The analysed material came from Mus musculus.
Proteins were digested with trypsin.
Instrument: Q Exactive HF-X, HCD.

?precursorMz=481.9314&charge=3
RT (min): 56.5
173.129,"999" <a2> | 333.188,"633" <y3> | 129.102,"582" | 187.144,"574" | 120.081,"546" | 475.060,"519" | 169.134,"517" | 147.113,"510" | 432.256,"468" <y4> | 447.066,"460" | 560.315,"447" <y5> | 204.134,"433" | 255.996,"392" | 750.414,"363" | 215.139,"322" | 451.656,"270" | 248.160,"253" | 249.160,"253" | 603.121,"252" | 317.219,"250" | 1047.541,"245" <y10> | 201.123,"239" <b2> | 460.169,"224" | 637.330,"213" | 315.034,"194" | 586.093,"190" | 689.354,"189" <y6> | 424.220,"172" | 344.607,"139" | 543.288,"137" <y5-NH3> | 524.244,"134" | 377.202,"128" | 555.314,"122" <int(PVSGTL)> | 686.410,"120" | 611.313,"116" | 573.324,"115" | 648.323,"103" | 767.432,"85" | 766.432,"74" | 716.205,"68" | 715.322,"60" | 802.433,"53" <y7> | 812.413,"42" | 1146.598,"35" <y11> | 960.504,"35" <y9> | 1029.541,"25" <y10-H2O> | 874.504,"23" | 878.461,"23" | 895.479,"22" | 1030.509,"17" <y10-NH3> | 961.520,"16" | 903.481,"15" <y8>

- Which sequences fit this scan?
  SLPVSGTLEQVASR
Confidence: 99%